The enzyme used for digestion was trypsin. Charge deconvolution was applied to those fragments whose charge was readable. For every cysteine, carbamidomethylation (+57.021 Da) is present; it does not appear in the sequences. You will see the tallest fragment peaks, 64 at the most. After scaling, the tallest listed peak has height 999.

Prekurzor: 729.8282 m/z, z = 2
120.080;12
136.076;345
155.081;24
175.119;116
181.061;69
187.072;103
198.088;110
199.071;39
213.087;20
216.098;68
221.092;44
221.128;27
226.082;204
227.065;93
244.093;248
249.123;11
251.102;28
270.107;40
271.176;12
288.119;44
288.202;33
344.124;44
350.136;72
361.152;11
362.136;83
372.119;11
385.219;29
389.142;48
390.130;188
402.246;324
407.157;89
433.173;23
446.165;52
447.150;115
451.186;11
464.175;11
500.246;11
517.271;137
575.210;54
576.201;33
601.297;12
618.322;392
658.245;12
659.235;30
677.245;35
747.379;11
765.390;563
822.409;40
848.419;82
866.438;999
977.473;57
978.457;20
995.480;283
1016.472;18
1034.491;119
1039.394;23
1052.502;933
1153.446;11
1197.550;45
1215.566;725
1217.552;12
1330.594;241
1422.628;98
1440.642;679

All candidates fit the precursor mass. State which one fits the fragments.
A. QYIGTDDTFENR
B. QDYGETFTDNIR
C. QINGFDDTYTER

B, which is QDYGETFTDNIR. Matched ions (b and y): 2 for A, 14 for B and 2 for C.

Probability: 0.99
Fragment ions:
mz,ion
866.438,y7
1052.502,y9
1215.566,y10
765.390,y6
618.322,y5
136.076,imm Y
402.246,y3
995.480,y8
244.093,b2
1330.594,y11
226.082,b2-H2O
390.130,b3-NH3
517.271,y4
1034.491,y9-H2O
175.119,y1
447.150,b4-NH3
187.072,GE internal
227.065,b2-NH3
407.157,b3
350.136,YGE internal
216.098,a2
977.473,y8-H2O
575.210,b5-H2O
446.165,b4-H2O
389.142,b3-H2O
1197.550,y10-H2O
221.092,YG internal
288.119,GET internal
270.107,GET-H2O internal
677.245,b6-NH3
288.202,y2
385.219,y3-NH3
221.128,TF-CO internal
1039.394,b9-H2O
978.457,y8-NH3
120.080,imm F
601.297,y5-NH3
271.176,y2-NH3
747.379,y6-H2O
1153.446,b10-H2O
464.175,b4
500.246,y4-NH3
451.186,YGET internal
249.123,TF internal